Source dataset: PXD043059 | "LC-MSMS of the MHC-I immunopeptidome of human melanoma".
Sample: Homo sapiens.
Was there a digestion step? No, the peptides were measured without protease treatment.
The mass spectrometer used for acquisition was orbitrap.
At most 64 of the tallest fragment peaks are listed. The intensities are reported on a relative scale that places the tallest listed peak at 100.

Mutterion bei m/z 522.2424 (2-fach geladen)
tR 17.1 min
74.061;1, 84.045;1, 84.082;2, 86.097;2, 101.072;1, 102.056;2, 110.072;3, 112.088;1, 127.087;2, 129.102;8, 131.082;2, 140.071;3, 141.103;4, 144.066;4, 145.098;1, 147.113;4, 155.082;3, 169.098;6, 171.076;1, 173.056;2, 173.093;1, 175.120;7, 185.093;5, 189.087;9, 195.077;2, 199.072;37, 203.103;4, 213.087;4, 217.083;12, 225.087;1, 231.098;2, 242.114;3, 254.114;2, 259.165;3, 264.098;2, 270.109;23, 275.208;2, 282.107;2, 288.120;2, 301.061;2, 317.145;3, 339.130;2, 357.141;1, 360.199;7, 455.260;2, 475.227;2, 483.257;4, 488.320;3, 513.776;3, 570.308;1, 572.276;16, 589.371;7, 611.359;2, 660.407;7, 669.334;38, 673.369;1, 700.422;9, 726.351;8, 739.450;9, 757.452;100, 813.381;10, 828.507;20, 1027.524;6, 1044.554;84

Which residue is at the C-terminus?
Residue: arginine (R).

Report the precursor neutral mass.
A neutral mass of 1042.470 Da follows from (m/z − 1.00728) × 2.

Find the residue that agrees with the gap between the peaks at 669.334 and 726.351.
Between the peaks lies a gap of 57.017, matching glycine (G), for which the residue mass is 57.021.

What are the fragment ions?
m/z 175.120: y1
m/z 360.199: y3
m/z 475.227: y4
m/z 572.276: y5
m/z 669.334: y6
m/z 726.351: y7
m/z 813.381: y8
m/z 231.098: b2
m/z 213.087: b2-18
m/z 357.141: b4-18
m/z 102.056: a1
m/z 203.103: a2
m/z 74.061: immonium T
m/z 84.045: immonium E-18
m/z 101.072: immonium Q
m/z 112.088: immonium R-17

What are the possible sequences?
* ETSGPPDGQR, probability 0.99

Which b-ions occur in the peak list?
b2.

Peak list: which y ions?
y1, y3, y4, y5, y6, y7 and y8.